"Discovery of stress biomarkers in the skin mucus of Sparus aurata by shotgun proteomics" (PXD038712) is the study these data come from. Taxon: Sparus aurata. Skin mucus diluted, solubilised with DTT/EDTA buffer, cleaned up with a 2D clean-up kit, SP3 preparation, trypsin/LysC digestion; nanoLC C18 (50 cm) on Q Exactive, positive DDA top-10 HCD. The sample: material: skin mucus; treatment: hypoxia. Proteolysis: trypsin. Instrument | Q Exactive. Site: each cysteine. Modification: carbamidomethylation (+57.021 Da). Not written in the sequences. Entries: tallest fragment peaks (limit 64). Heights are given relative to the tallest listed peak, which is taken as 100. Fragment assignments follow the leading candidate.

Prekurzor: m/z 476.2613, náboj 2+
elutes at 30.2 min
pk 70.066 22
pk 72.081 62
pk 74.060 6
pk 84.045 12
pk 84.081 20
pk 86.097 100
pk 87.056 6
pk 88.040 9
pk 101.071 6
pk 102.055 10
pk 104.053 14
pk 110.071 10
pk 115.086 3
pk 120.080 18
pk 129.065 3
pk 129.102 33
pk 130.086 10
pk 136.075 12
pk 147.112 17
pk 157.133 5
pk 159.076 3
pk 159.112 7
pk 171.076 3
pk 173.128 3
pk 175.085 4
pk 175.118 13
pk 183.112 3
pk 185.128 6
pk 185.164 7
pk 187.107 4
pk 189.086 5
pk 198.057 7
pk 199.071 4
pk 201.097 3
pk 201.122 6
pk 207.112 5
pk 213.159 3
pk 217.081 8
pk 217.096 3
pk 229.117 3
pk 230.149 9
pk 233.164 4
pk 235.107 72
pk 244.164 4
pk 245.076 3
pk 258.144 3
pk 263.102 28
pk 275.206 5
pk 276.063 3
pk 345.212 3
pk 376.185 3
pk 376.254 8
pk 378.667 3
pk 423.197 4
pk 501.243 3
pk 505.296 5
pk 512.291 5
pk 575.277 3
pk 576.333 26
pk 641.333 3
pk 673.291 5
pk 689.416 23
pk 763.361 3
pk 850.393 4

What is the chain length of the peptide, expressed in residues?
Length: 8 residues.

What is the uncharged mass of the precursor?
950.508 Da, found by subtracting 1.00728 from the m/z and multiplying the difference by 2.

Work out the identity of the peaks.
147.112  y1 +K
275.206  y2 +K
376.254  y3 +T
505.296  y4 +E
576.333  y5 +A
689.416  y6 +L
345.212  y6 2+
263.102  b2 +DF
376.185  b3 +L
129.102  y1-H2O
130.086  y1-NH3
88.040  a1
235.107  a2
157.133  internal LA-CO
185.128  internal LA
230.149  internal TK
74.060  imm T
84.045  imm E-H2O
84.081  imm K-NH3
86.097  imm L/I
102.055  imm E
120.080  imm F

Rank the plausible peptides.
{"DFLAETKK": "99%"}

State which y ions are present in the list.
y1, y2, y3, y4, y5 and y6.

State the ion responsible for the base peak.
The signal at m/z 86.097 is annotated imm L/I: the immonium ion of leucine or isoleucine.

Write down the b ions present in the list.
b2 and b3.